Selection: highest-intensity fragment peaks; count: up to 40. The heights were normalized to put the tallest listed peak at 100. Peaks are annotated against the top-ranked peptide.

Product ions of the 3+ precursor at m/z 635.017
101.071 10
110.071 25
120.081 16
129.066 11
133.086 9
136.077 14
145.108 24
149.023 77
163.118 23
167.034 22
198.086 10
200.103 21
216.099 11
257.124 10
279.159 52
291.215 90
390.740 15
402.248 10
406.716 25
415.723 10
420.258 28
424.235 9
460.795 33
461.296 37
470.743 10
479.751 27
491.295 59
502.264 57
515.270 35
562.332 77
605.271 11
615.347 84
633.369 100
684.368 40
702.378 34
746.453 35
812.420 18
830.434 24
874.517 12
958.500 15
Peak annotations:
291.215,y1 +K[iTRAQ4plex]
420.258,y2 +E
491.295,y3 +A
562.332,y4 +A
633.369,y5 +A
746.453,y6 +L
874.517,y7 +Q
502.264,b3 +[iTRAQ4plex]-IED
615.347,b4 +L
702.378,b5 +S
830.434,b6 +Q
958.500,b7 +Q
402.248,y2-H2O
684.368,b5-H2O
812.420,b6-H2O
198.086,internal SQ-H2O
200.103,internal QA
216.099,internal SQ
257.124,internal QQ
101.071,immonium Q
145.108,intact tag
Leading candidate: [iTRAQ4plex]-IEDLSQQAQLAAAEK[iTRAQ4plex]
Match confidence: high
Chemical formula: C76[13C]6H139N21[15N]2O28 | Bond coverage: 12 of 14 | Order not shown by the fragments: I1-D3

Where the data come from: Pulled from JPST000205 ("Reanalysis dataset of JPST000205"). Species: Homo sapiens. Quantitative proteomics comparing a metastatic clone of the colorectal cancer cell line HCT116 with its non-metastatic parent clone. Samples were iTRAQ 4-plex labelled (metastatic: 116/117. Experimental condition: strain: HCT116; material: cells; health: colorectal cancer; itraq mix: metastatic clone (116, 117) vs non-metastatic parent clone (114, 115). Digestion of the proteins employed trypsin. These spectra were measured on LTQ Orbitrap Velos.